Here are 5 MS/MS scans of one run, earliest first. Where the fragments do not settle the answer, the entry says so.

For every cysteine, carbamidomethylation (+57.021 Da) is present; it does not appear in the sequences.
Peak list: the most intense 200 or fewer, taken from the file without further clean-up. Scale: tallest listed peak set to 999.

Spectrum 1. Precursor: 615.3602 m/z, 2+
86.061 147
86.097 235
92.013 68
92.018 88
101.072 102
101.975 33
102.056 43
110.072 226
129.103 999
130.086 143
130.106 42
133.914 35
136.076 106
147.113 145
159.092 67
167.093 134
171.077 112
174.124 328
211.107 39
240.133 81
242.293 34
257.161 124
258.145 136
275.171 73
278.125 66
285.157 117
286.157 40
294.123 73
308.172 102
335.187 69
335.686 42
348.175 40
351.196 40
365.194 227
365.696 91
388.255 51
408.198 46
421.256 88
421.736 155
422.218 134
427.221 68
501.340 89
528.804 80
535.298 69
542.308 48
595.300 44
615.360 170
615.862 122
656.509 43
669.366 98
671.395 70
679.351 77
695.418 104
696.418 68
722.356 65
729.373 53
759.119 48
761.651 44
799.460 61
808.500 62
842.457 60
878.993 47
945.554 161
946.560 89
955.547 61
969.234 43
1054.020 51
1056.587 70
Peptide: VRDCVVIIQK, probability 35% or another sequence or form, probability 65%
Fragment ions: 129.103 y1-H2O+ | 86.097 imm(L/I) | 365.194 b6++ | 615.360 parent++ | 421.736 b7++ | 147.113 y1+ | 130.086 y1-NH3+ | 258.145 y2-NH3+ | 257.161 y2-H2O+ | 615.862 parent++ M+1 | 101.072 imm(Q) | 365.696 b6++ M+1 | 501.340 y4+ | 275.171 y2+ | 955.547 b8+ | 842.457 b7+ | 729.373 b6+ | 388.255 y3+ | 542.308 b9++ | 130.106 y1-H2O+ M+1

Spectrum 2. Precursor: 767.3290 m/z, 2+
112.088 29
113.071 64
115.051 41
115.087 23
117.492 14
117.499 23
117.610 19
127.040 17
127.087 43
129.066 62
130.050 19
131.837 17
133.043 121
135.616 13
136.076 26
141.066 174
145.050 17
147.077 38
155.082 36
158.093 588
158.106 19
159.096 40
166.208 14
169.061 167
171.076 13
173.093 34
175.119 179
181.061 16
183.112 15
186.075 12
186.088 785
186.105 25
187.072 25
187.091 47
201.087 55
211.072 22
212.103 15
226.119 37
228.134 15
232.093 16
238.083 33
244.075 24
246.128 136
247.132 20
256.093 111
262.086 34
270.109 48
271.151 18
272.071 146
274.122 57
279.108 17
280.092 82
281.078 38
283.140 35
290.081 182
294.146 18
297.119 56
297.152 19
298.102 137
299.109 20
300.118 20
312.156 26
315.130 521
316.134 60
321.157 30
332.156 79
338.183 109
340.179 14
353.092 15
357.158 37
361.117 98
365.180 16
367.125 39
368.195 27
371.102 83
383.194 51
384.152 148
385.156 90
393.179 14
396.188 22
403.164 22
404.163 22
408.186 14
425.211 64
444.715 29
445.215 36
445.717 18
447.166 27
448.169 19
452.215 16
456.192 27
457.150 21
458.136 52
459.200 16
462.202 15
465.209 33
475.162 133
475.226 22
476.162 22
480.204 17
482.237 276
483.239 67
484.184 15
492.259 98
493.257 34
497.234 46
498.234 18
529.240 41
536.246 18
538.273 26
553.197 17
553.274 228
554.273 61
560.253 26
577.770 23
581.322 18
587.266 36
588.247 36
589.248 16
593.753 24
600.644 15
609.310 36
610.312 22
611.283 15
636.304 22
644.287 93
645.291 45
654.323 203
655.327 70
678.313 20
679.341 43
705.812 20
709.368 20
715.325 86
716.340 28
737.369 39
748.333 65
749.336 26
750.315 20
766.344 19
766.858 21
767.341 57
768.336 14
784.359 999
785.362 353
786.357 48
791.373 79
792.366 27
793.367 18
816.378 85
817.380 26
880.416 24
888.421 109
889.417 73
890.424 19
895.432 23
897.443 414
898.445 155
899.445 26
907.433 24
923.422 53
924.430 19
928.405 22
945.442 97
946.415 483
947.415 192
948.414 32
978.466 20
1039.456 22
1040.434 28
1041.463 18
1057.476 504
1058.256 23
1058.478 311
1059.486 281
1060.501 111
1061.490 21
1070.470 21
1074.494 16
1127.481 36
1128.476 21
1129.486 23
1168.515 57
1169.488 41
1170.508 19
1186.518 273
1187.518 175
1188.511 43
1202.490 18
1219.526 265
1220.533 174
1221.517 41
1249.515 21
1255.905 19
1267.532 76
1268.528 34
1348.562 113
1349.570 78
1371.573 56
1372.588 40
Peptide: no peptide assigned

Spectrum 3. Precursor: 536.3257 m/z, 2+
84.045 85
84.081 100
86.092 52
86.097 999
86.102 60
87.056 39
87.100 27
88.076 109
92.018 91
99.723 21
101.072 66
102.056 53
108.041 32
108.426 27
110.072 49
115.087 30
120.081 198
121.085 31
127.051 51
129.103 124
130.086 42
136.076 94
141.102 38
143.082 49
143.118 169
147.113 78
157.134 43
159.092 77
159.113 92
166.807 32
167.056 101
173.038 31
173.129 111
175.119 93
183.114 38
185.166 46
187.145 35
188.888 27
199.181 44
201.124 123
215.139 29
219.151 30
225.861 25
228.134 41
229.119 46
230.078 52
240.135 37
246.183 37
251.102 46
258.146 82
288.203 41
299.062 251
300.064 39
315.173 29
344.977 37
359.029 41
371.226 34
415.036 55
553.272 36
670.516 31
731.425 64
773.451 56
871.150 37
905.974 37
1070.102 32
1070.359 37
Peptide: none found

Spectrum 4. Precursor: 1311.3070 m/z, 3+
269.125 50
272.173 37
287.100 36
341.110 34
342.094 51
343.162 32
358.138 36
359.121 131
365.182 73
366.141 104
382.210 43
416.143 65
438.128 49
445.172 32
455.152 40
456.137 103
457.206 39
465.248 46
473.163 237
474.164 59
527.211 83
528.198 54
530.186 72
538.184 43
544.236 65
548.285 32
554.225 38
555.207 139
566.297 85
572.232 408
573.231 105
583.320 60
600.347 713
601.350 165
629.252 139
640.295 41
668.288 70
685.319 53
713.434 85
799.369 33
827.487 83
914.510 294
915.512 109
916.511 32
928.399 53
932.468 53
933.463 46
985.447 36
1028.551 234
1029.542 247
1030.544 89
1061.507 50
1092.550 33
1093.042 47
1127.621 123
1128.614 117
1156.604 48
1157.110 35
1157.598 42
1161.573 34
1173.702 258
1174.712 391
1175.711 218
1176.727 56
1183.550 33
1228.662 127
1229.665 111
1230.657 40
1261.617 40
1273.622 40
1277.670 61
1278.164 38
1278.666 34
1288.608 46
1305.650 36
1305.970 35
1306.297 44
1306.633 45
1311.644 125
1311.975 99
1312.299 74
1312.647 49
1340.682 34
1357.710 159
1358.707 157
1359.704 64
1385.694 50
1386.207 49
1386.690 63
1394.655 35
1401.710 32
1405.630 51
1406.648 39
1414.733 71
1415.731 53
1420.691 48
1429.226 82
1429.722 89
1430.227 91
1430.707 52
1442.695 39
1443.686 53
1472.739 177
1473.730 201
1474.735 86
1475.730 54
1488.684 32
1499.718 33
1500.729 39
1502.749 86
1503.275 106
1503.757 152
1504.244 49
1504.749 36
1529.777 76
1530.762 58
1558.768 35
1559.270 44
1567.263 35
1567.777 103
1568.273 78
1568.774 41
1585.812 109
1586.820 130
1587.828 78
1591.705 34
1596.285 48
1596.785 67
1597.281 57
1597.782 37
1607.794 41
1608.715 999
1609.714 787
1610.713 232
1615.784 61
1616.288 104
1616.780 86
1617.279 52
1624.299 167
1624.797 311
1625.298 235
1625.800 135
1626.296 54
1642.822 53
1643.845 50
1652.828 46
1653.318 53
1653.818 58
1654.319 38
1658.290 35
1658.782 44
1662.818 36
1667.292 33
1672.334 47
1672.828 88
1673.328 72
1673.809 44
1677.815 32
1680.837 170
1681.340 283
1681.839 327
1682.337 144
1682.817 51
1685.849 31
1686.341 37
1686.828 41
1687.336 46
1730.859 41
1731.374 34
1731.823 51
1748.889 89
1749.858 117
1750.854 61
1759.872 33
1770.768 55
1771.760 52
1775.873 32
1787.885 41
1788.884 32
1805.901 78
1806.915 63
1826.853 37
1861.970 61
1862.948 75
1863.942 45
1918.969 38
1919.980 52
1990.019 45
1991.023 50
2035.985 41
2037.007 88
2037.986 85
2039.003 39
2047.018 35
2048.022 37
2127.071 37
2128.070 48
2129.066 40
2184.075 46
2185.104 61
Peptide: no confident match

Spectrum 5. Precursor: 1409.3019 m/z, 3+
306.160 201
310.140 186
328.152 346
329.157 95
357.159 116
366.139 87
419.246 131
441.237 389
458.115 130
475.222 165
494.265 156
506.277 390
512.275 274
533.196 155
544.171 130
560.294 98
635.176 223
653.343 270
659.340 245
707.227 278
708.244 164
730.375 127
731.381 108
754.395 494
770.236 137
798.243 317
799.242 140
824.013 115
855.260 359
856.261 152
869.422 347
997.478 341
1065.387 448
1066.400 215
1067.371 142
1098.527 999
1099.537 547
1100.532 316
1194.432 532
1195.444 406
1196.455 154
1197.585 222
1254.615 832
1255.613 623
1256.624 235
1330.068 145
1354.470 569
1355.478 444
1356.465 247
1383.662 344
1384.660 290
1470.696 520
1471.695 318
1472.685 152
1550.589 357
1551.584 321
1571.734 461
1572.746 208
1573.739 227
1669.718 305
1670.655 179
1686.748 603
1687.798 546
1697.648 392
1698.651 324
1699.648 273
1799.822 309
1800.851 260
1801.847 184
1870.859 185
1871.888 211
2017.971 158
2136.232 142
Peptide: no reliable match

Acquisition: The material is from Sus scrofa domesticus. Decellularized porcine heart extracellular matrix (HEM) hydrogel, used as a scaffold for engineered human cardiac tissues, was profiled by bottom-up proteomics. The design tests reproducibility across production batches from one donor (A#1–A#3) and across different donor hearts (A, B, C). Porcine hearts decellularized and processed to ECM hydrogel; bottom-up proteomics digestion; LC-MS/MS on Q Exactive HF. The proteins had been digested by trypsin. Acquisition: HCD on Q Exactive HF.